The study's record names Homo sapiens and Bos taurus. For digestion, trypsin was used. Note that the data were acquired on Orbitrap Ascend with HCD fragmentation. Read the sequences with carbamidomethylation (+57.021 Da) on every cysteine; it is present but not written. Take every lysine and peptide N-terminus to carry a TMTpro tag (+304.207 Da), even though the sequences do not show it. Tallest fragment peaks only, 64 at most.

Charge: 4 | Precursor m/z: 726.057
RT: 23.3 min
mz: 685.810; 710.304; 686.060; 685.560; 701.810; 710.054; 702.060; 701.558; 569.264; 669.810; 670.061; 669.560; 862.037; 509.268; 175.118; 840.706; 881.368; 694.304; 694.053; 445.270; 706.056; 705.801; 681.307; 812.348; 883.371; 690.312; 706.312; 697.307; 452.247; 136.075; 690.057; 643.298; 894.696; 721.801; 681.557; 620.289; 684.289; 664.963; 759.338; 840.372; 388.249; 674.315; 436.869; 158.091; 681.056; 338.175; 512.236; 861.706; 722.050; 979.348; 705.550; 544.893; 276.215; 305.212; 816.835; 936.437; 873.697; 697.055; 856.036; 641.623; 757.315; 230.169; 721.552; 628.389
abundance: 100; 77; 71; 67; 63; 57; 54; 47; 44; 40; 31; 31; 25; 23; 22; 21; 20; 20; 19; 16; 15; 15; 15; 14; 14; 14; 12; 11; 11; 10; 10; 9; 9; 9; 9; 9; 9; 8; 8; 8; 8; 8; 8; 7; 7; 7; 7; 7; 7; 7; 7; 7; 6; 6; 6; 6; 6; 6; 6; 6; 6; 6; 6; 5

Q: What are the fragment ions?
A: 710.304: prec-CH4SO^4+ isotope | 701.810: prec-H3PO4^4+ isotope | 710.054: prec-CH4SO^4+ | 702.060: prec-H3PO4^4+ 2nd isotope | 701.558: prec-H3PO4^4+ | 569.264: y5 | 509.268: b2 | 175.118: y1 | 445.270: b2-CH4SO | 812.348: y7 | 452.247: b1 | 136.075: immonium Y | 721.801: prec-NH3^4+ | 684.289: y6 | 158.091: y1-NH3 | 722.050: prec-NH3^4+ isotope | 979.348: y8 | 544.893: y13^3+ | 305.212: cleaved tag | 816.835: y13^2+ | 936.437: b7 | 641.623: b15^3+ | 721.552: prec-H2O^4+

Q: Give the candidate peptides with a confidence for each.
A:
- M[+15.9949]GPSGGEGM[+15.9949]EPERRDS[+79.9663]QDGSSYR (confidence 95%)

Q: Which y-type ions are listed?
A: y1, y5, y6, y7, y8 and y13.

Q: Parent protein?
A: LIM and SH3 domain protein 1 (LASP1, Q14847, Homo sapiens), residues 131 to 153.

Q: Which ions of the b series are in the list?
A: b1, b2, b7 and b15.